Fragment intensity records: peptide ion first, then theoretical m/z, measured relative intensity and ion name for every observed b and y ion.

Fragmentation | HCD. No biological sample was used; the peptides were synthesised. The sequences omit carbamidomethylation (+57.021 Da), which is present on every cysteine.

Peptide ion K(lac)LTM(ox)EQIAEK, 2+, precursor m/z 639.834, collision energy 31
147.113	51	y_1
276.155	13	y_2
314.207	39	b_2
347.193	40	y_3
415.255	17	b_3
432.710	5	y_7++
460.277	15	y_4
466.742	1	b_7++
562.291	5	b_4
588.335	3	y_5
691.333	8	b_5
717.378	13	y_6
819.392	3	b_6
864.413	21	y_7
965.461	100	y_8
1078.545	22	y_9

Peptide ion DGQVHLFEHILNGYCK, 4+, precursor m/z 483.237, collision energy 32
147.113	90	y_1
173.056	62	b_2
235.607	10	y_3++
264.118	11	y_4++
301.114	24	b_3
307.143	100	y_2
355.170	15	b_9+++
377.681	4	y_6++
430.559	1	b_11+++
470.207	15	y_3
502.753	21	y_8++
510.922	20	y_12+++
527.228	56	y_4
532.251	49	b_9++
537.242	6	b_5
541.935	3	b_14+++
543.945	23	y_13+++
567.274	14	y_9++
588.793	3	b_10++
595.279	6	b_15+++
605.638	13	y_15+++
640.808	15	y_10++
641.271	86	y_5
650.326	4	b_6
697.350	46	y_11++
730.868	4	b_13++
754.355	88	y_6
765.880	16	y_12++
797.394	5	b_7
812.399	6	b_14++
815.414	12	y_13++
867.439	30	y_7
892.415	2	b_15++
926.437	21	b_8
1004.498	8	y_8
1063.496	5	b_9
1133.541	3	y_9
1280.609	3	y_10
1403.707	4	b_12

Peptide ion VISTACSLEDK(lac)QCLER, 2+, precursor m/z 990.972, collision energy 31
175.119	100	y_1
213.160	20	b_2
300.192	2	b_3
304.162	27	y_2
401.239	3	b_4
417.246	16	y_3
631.806	10	y_9++
675.322	10	y_10++
702.837	19	b_12++
705.335	6	y_5
719.339	40	b_7
782.853	12	b_13++
832.423	6	b_8
841.380	6	y_13++
1076.493	21	b_10
1677.782	3	b_14

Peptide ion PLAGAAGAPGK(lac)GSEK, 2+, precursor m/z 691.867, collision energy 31
147.113	50	y_1
211.144	61	b_2
276.155	17	y_2
282.181	38	b_3
339.203	15	b_4
363.187	8	y_3
387.703	9	y_7++
410.240	10	b_5
420.209	30	y_4
481.277	16	b_6
487.251	13	y_10++
510.777	3	b_12++
538.298	4	b_7
609.336	21	b_8
618.815	14	b_14++
643.341	7	y_14++
677.346	7	y_6
706.388	1	b_9
774.399	100	y_7
845.436	5	y_8
902.458	42	y_9
973.495	28	y_10
1044.532	14	y_11
1101.553	27	y_12
1107.579	1	b_13
1172.591	36	y_13
1236.622	2	b_14
1285.675	13	y_14

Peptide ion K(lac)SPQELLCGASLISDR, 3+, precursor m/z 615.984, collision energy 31
175.119	92	y_1
189.093	6	y_3++
245.635	4	y_4++
257.137	16	b_4++
288.155	22	b_2
290.146	17	y_2
321.658	7	b_5++
377.178	60	y_3
434.742	23	b_7++
490.262	100	y_4
513.267	16	b_4
514.758	1	b_8++
543.268	2	b_9++
546.279	2	y_10++
578.787	4	b_10++
603.346	33	y_5
642.309	90	b_5
667.343	3	y_12++
690.378	94	y_6
755.393	100	b_6
761.415	33	y_7
818.437	89	y_8
868.477	31	b_7
978.467	1	y_9
1085.530	7	b_9
1243.599	1	b_11
1333.678	1	y_12

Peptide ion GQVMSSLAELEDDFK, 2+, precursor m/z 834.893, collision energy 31
147.113	6	y_1
186.087	100	b_2
285.156	51	b_3
294.181	12	y_2
409.208	3	y_3
416.196	4	b_4
448.206	2	y_7++
503.228	1	b_5
524.235	8	y_4
590.260	1	b_6
653.278	10	y_5
692.819	1	y_12++
703.344	2	b_7
742.353	2	y_13++
766.362	13	y_6
806.382	1	y_14++
895.404	10	y_7
966.441	38	y_8
1016.508	2	b_10
1079.526	12	y_9
1166.558	8	y_10
1253.590	30	y_11
1384.630	17	y_12
1483.698	7	y_13

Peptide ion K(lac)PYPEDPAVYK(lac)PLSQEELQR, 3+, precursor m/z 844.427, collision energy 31
175.119	37	y_1
298.176	8	b_2
303.178	5	y_2
416.262	11	y_3
450.211	1	b_7++
535.264	5	b_9++
545.304	7	y_4
550.291	10	y_9++
558.292	3	b_4
616.795	2	b_10++
650.349	13	y_10++
674.347	14	y_5
716.853	3	b_11++
731.880	3	y_11++
765.380	3	b_12++
781.415	1	y_12++
802.362	29	b_6
821.922	3	b_13++
889.437	12	y_7
899.415	3	b_7
922.973	1	y_15++
929.467	2	b_15++
970.452	10	b_8
1002.521	3	y_8
1058.510	2	b_17++
1069.520	22	b_9
1099.574	100	y_9
1232.583	14	b_10
1299.690	6	y_10
1432.699	4	b_11
1462.754	2	y_11
1529.752	1	b_12

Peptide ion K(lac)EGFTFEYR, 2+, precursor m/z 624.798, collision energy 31
175.119	45	y_1
330.166	32	b_2
338.182	24	y_2
358.174	4	y_5++
387.187	21	b_3
467.225	9	y_3
614.293	11	y_4
715.341	14	y_5
862.409	11	y_6
919.431	100	y_7
1048.473	32	y_8

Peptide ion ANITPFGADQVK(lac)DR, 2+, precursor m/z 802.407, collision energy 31
175.119	100	y_1
186.087	33	b_2
290.146	7	y_2
299.171	22	b_3
400.219	16	b_4
490.262	6	y_3
497.272	1	b_5
589.330	8	y_4
602.801	8	y_10++
653.325	12	y_11++
701.362	5	b_7
715.352	10	b_13++
717.389	14	y_5
766.889	1	y_13++
832.416	4	y_6
887.426	1	b_9
960.474	15	y_8
1204.596	41	y_10
1305.643	6	y_11
1314.669	1	b_12

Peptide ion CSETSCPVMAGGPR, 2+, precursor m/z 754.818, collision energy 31
175.119	56	y_1
248.070	44	b_2
272.172	47	y_2
329.193	9	y_3
377.113	49	b_3
386.215	46	y_4
457.252	37	y_5
478.160	22	b_4
588.292	24	y_6
631.287	1	y_12++
687.361	2	y_7
784.413	100	y_8
944.444	40	y_9
1031.476	92	y_10
1132.524	37	y_11
1261.566	32	y_12
1348.598	1	y_13